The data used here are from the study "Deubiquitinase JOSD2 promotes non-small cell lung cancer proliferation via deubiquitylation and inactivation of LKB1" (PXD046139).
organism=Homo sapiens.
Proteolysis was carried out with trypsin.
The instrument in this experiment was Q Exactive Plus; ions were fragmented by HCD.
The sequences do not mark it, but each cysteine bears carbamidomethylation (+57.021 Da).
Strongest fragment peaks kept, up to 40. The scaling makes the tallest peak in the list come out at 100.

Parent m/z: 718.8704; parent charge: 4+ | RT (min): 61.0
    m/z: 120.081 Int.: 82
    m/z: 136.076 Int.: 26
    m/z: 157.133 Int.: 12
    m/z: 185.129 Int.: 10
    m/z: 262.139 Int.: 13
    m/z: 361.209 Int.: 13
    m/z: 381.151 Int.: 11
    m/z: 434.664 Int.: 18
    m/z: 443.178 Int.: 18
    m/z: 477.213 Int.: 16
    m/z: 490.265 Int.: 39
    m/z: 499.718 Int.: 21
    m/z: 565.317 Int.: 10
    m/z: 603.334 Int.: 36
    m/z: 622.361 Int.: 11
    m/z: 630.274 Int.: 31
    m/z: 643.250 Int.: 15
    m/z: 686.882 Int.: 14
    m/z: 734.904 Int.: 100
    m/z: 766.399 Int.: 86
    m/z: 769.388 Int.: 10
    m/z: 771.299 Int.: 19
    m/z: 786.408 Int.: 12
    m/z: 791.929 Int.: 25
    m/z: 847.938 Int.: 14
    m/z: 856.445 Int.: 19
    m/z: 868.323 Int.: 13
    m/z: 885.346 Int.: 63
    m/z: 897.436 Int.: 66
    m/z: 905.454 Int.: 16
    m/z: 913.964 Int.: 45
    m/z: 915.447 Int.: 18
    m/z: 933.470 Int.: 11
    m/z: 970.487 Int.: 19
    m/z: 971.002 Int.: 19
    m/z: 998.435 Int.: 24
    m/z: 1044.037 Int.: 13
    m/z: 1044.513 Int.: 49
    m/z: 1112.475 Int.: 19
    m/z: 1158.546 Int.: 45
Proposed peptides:
#1 LAGTVDTQFIDENPELFQLRPAQNR, 90%
Error: +0.3 ppm | Matched intensity: 39% | Organism: Homo sapiens | Measured neutral mass: 2871.452 Da | Order not shown by the fragments: L1-A2, G3-Q8, P14-L16, F17-R25
Peak assignments:
    m/z: 120.081 Int.: 82 = immonium F
    m/z: 136.076 Int.: 26 = ?
    m/z: 157.133 Int.: 12 = a2
    m/z: 185.129 Int.: 10 = b2
    m/z: 262.139 Int.: 13 = ?
    m/z: 361.209 Int.: 13 = ?
    m/z: 381.151 Int.: 11 = ?
    m/z: 434.664 Int.: 18 = ?
    m/z: 443.178 Int.: 18 = ?
    m/z: 477.213 Int.: 16 = ?
    m/z: 490.265 Int.: 39 = y12 3+
    m/z: 499.718 Int.: 21 = ?
    m/z: 565.317 Int.: 10 = y9 2+
    m/z: 603.334 Int.: 36 = ?
    m/z: 622.361 Int.: 11 = ?
    m/z: 630.274 Int.: 31 = ?
    m/z: 643.250 Int.: 15 = ?
    m/z: 686.882 Int.: 14 = ?
    m/z: 734.904 Int.: 100 = y12 2+
    m/z: 766.399 Int.: 86 = ?
    m/z: 769.388 Int.: 10 = ?
    m/z: 771.299 Int.: 19 = ?
    m/z: 786.408 Int.: 12 = b8
    m/z: 791.929 Int.: 25 = y13 2+
    m/z: 847.938 Int.: 14 = y14-NH3 2+
    m/z: 856.445 Int.: 19 = y14 2+
    m/z: 868.323 Int.: 13 = ?
    m/z: 885.346 Int.: 63 = ?
    m/z: 897.436 Int.: 66 = ?
    m/z: 905.454 Int.: 16 = y15-NH3 2+
    m/z: 913.964 Int.: 45 = y15 2+
    m/z: 915.447 Int.: 18 = b9-H2O
    m/z: 933.470 Int.: 11 = b9
    m/z: 970.487 Int.: 19 = ?
    m/z: 971.002 Int.: 19 = ?
    m/z: 998.435 Int.: 24 = ?
    m/z: 1044.037 Int.: 13 = y17 2+
    m/z: 1044.513 Int.: 49 = ?
    m/z: 1112.475 Int.: 19 = ?
    m/z: 1158.546 Int.: 45 = ?